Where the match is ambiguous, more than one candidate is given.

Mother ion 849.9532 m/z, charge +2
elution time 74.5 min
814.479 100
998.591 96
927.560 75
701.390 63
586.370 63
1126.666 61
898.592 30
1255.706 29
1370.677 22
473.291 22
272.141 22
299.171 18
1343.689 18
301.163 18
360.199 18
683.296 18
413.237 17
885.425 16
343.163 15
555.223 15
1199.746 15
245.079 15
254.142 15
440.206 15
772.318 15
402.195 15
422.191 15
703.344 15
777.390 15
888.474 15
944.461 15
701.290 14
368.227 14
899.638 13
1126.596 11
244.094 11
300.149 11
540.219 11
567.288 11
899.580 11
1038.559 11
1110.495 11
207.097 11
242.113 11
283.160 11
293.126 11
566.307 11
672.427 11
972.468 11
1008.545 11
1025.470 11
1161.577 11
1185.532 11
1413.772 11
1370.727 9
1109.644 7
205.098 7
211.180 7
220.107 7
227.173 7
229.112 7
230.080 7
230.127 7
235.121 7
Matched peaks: 360.199 (y3 +ANR) | 473.291 (y4 +L) | 586.370 (y5 +I) | 701.390 (y6 +D) | 814.479 (y7 +I) | 927.560 (y8 +I) | 998.591 (y9 +A) | 1126.666 (y10 +Q) | 1255.706 (y11 +E) | 1370.727 (y12 +D) | 885.425 (b9) | 1109.644 (y10-NH3) | 683.296 (b7-H2O) | 245.079 (internal DE) | 299.171 (internal LAN) | 413.237 (internal AIID)
Likeliest peptide: GLGTDEQAIIDILANR [confident, 99%]
Theoretical neutral mass: 1697.8948 Da
Precursor error: -1.7 ppm
Matched intensity: 51%
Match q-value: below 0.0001
Measured neutral mass: 1697.892 Da
Stretches of unproven order: G1-T4, A14-R16

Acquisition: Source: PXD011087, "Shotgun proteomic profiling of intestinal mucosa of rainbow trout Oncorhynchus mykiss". Source species: Oncorhynchus mykiss. Recorded for this sample: material: posterior intestinal mucosa; treatment: mock exposure (sterile tryptic soya broth); time: 3 days post exposure; extract: FASP tryptic digest. Proteolysis: trypsin. Measured on TripleTOF 5600.